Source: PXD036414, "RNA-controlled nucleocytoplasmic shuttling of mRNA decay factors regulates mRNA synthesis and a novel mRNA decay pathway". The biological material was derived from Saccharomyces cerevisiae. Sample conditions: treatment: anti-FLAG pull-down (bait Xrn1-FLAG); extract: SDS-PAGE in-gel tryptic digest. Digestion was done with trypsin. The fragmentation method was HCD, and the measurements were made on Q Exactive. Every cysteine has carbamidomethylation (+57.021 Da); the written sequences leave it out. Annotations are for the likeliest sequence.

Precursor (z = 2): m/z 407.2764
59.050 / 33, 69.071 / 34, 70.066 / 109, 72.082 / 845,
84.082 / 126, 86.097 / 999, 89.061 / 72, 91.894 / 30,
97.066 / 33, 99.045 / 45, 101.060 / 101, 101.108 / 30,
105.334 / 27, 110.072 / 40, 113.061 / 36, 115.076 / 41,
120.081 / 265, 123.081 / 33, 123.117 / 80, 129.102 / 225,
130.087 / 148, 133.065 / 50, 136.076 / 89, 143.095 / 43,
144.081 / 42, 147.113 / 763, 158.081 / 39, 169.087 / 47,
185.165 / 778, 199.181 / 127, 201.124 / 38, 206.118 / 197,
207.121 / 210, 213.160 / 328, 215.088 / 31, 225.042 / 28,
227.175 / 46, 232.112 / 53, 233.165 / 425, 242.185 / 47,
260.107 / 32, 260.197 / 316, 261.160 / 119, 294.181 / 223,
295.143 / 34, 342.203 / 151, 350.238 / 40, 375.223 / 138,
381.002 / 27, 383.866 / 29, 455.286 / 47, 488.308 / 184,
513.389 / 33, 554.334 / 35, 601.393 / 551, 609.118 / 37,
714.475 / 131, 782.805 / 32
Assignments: y1 +K = 147.113, y2 +I = 260.197, y3 +D = 375.223, y4 +L = 488.308, y5 +I = 601.393, y6 +L = 714.475, b2 +VL = 213.160, y1-H2O = 129.102, y1-NH3 = 130.087, y2-H2O = 242.185, a2 = 185.165, int(LI-CO) = 199.181, int(LI) = 227.175, int(ILD) = 342.203, int(LILD) = 455.286, immonium V = 72.082, immonium K-NH3 = 84.082, immonium L/I = 86.097, immonium K = 101.108
ID: VLILDIK
Confidence: confident, 99%
PTMs: none
Formula: C39H72N8O10
Theoretical neutral mass: 812.5371 Da
Precursor mass error: +1.4 ppm
Share of listed intensity explained: 67%
Cleavages seen: 6 of 6
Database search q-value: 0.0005
Source protein: Protein SLY1 (SLY1, P22213)
Residues: 55-61
Species: Saccharomyces cerevisiae